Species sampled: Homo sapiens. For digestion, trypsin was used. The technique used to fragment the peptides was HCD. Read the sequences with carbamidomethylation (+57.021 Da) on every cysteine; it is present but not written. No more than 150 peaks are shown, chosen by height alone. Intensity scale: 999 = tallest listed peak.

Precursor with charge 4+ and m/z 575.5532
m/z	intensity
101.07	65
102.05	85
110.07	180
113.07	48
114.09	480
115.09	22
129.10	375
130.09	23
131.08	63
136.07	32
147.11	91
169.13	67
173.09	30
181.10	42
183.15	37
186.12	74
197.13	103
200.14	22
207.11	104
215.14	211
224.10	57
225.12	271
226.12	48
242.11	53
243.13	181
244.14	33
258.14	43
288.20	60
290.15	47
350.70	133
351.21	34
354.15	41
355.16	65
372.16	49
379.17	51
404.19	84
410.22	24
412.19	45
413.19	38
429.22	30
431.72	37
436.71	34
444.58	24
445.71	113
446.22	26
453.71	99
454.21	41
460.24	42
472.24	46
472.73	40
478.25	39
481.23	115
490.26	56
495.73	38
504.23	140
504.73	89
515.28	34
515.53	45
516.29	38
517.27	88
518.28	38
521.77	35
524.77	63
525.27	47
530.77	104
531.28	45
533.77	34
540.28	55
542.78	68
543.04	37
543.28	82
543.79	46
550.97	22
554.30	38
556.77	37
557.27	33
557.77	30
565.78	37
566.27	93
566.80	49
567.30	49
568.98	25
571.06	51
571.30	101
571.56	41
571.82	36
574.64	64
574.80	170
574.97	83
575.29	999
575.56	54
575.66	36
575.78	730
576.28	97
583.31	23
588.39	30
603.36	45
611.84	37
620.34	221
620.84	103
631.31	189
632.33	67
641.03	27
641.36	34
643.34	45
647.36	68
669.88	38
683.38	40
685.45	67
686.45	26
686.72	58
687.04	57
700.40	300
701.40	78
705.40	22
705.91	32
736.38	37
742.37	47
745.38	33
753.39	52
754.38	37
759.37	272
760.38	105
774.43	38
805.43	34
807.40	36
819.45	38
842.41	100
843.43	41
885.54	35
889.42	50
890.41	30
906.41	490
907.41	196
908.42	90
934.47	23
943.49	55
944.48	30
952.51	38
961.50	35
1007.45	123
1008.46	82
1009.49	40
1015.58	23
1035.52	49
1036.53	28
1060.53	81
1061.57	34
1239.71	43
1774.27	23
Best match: [Acetyl]-AQHVFQHAVPQEGKPITNQK
Match probability: 0.99
Modified residues: acetylation on the N-terminus | Elemental formula: C102H159N31O30 | Theoretical neutral mass: 2298.1869 Da | Mass error: -1.4 ppm | Share of listed intensity explained: 26% | Backbone bonds with an ion: 13 of 19 | Protein match: Bleomycin hydrolase (BLMH, Q13867) | Location: 49-68 | Order not shown by the fragments: A1-Q2, V4-Q6, G13-K14, T17-Q19
Fragment assignments: imm. Q 101.07; imm. E 102.05; imm. H 110.07; y1-H2O 129.10; y1-NH3 130.09; y1 147.11; b2-H2O 224.10; b2 242.11; y2-NH3 258.14; y6²⁺ 350.70; y6²⁺ isotope 351.21; int. PQE 355.16; b3 379.17; int. PQEG 412.19; int. FQH 413.19; b11³⁺ 429.22; b7-H2O²⁺ 436.71; b7²⁺ 445.71; b4-H2O 460.24; b12³⁺ 472.24; b8²⁺ 481.23; y4 490.26; y14³⁺ 516.29; b9-H2O²⁺ 521.77; b9²⁺ 530.77; int. PITNQ 554.30; prec-H2O⁴⁺ 571.06; prec-NH3⁴⁺ 571.30; y10²⁺ 571.82; y5 603.36; y11²⁺ 620.34; y17³⁺ 641.03; y17³⁺ isotope 641.36; b11²⁺ 643.34; y12²⁺ 669.88; y6-NH3 683.38; y6 700.40; y6 isotope 701.40; y13²⁺ 705.40; y13²⁺ isotope 705.91; y17-NH3²⁺ 952.51; b9 1060.53